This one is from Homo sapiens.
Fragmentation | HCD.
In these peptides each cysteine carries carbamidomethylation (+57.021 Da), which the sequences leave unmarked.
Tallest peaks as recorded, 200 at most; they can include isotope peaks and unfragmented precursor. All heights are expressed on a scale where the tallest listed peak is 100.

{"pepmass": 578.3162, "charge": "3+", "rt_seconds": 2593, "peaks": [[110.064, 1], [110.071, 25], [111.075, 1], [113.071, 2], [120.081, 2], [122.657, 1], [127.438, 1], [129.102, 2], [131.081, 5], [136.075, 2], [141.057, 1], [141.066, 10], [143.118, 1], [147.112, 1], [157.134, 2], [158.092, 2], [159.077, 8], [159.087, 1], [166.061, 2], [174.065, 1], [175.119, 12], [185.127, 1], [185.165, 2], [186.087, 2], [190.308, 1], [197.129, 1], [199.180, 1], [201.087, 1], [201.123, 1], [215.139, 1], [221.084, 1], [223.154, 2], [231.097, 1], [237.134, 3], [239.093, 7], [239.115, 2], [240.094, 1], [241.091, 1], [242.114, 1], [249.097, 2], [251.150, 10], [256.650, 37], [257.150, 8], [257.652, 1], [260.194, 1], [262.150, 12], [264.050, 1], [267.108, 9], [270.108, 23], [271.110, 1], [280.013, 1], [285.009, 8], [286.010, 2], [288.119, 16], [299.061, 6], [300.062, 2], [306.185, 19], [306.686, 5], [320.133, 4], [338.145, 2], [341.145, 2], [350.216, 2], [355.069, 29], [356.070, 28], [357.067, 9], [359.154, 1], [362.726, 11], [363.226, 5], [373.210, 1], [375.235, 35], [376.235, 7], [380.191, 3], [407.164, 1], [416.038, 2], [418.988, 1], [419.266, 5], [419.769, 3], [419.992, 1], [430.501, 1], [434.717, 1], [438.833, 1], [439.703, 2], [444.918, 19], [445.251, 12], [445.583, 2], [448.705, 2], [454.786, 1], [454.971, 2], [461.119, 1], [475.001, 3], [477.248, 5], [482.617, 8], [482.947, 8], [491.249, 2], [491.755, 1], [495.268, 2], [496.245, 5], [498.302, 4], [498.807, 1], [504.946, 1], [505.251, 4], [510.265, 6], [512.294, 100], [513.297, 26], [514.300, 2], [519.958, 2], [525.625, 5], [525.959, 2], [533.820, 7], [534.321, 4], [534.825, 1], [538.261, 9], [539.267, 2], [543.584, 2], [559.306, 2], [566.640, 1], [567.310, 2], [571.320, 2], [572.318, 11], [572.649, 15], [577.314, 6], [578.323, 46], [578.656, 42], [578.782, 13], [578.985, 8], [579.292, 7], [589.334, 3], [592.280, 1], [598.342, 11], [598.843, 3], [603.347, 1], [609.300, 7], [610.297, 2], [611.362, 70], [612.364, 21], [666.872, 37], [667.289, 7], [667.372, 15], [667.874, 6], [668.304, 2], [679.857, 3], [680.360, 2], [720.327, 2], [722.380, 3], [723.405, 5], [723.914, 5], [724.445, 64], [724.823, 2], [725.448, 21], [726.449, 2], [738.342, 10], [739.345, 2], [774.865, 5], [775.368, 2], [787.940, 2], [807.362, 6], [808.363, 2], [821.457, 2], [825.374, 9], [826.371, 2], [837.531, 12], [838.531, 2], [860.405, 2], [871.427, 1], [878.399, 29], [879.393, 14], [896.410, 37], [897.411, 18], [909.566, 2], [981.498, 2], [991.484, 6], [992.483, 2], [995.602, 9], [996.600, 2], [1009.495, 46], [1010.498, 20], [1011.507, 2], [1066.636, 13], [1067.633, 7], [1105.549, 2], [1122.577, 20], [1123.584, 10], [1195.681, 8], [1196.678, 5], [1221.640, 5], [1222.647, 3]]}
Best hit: GTEIHEASAILVHLSR (prob. 99%)
Modifications: none
Calculated monoisotopic mass: 1731.9268 Da
Mass error: -0.0 ppm
Cleavages seen: 15 of 15
From protein: Glutamine amidotransferase-like class 1 domain-containing protein 3, mitochondrial (GATD3, P0DPI2)
Location: 57-72
Taxon: Homo sapiens
Stretches of unproven order: none
Peak labels: {"512.294": "y4", "611.362": "y5", "724.445": "y6", "1009.495": "b10", "896.410": "b9", "256.650": "y4++", "666.872": "y12++", "375.235": "y3", "878.399": "b9-H2O", "513.297": "y4 iso1", "110.071": "imm H", "270.108": "b3-H2O", "725.448": "y6 iso1", "612.364": "y5 iso1", "1010.498": "b10 iso1", "1122.577": "b11", "306.185": "y5++", "897.411": "b9 iso1", "288.119": "b3", "572.649": "precursor-H2O+++ iso1", "667.372": "y12++ iso1", "1066.636": "y10", "262.150": "y2", "175.119": "y1", "837.531": "y7", "598.342": "y11++", "572.318": "precursor-H2O+++", "362.726": "y6++", "141.066": "b2-H2O", "1123.584": "b11 iso1", "251.150": "internal IH", "738.342": "b7", "267.108": "internal HE", "825.374": "b8", "538.261": "b5", "995.602": "y9", "1195.681": "y11", "159.077": "b2", "257.150": "y4++ iso1", "1067.633": "y10 iso1", "376.235": "y3 iso1", "533.820": "y10++", "667.874": "y12++ iso2", "510.265": "a5", "807.362": "b8-H2O", "991.484": "b10-H2O", "363.226": "y6++ iso1", "1221.640": "b12", "131.081": "a2", "419.266": "y7++", "306.686": "y5++ iso1", "525.625": "y14+++", "496.245": "b10-H2O++", "1196.678": "y11 iso1", "498.302": "y9++", "320.133": "internal HEA-H2O", "505.251": "b10++", "534.321": "y10++ iso1", "1222.647": "b12 iso1", "589.334": "y11-H2O++", "679.857": "b13++", "598.843": "y11++ iso1", "419.769": "y7++ iso1", "237.134": "internal VH", "380.191": "internal EIH", "350.216": "internal LVH", "1011.507": "b10 iso2", "996.600": "y9 iso1", "338.145": "internal HEA", "838.531": "y7 iso1", "680.360": "b13++ iso1", "739.345": "b7 iso1", "448.705": "b9++", "158.092": "y1-NH3", "495.268": "y4-NH3", "249.097": "internal HE-H2O", "525.959": "y14+++ iso1", "981.498": "a10", "726.449": "y6 iso2", "157.134": "internal AI-CO", "720.327": "b7-H2O", "239.115": "internal HE-CO", "514.300": "y4 iso2", "808.363": "b8-H2O iso1", "539.267": "b5 iso1", "439.703": "b9-H2O++", "559.306": "y15+++", "826.371": "b8 iso1", "992.483": "b10-H2O iso1", "223.154": "internal IH-CO", "787.940": "y14++", "271.110": "b3-H2O iso1", "498.807": "y9++ iso1", "257.652": "y4++ iso2", "111.075": "imm H iso1", "534.825": "y10++ iso2", "454.786": "y8++", "201.123": "internal LS", "359.154": "internal EASA", "201.087": "internal EA", "185.127": "internal AI", "231.097": "internal TE"}